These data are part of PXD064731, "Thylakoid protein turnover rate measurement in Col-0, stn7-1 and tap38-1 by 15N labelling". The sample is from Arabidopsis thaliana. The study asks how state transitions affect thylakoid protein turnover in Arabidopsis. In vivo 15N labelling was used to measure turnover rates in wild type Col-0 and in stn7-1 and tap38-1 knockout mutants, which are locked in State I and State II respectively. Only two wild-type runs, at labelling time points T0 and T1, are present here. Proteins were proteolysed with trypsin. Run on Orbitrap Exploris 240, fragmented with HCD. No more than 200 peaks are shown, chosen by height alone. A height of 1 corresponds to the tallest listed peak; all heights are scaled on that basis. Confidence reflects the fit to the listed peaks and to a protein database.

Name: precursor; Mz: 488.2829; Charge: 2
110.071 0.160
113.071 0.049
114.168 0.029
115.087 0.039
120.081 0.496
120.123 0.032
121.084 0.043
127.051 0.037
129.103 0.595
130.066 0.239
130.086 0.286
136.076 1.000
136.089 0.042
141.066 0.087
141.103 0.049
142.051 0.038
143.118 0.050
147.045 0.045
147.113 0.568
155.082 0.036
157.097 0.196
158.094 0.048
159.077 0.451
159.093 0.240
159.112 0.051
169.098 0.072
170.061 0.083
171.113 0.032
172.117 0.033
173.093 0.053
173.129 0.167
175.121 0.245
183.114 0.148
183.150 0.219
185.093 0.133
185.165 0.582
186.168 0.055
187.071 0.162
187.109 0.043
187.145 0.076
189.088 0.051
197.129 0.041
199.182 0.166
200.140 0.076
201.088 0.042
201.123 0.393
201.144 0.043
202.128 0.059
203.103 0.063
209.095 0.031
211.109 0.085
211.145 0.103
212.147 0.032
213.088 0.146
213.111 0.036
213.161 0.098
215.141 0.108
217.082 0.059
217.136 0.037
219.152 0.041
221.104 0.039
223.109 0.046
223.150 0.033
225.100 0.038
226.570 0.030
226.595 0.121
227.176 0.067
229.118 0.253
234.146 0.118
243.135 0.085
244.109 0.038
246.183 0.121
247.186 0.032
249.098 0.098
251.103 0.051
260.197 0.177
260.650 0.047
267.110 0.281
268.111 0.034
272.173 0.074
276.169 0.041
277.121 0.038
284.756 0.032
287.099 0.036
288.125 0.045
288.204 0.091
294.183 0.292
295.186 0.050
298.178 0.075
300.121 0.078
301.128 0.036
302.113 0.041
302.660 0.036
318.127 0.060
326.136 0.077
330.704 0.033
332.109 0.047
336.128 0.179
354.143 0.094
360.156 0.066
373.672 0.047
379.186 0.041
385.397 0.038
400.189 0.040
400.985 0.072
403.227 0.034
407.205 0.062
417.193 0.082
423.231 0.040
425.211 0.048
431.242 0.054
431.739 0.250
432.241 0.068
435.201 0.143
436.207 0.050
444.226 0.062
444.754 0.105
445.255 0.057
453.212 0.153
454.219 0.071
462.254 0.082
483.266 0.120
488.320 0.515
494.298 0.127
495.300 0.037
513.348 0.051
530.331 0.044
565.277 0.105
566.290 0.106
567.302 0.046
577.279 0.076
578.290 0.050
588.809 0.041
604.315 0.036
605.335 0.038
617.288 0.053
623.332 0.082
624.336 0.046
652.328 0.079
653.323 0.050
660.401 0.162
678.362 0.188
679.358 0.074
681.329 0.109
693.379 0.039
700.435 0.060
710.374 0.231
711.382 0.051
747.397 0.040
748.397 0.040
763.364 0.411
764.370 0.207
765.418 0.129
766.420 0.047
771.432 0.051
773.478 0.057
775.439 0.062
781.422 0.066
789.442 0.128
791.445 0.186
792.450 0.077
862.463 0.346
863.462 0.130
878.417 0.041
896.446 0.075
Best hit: ISDFPAVVK [almost certain]
Modifications: none; Calculated mass: 974.5437 Da; Error: +7.7 ppm; Cleavages seen: 6 of 8; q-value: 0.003; Stretches of unproven order: P5-V7
Labelled peaks: 147.113 y1; 246.183 y2; 513.348 y5; 660.401 y6; 330.704 y6++; 775.439 y7; 862.463 y8; 431.739 y8++; 201.123 b2; 129.103 y1-H2O; 130.086 y1-NH3; 423.231 y8-NH3++; 183.114 b2-H2O; 173.129 a2; 360.156 int DFP; 120.081 F immonium; 121.084 F immonium iso1; 202.128 b2 iso1; 247.186 y2 iso1; 432.241 y8++ iso1; 863.462 y8 iso1
Likely co-fragmented peptide: EHSVIDASETVFK [z=3] - 267.110 b2; 294.183 y2; 354.143 b3; 453.212 b4; 494.298 y4; 710.374 y6; 896.446 y8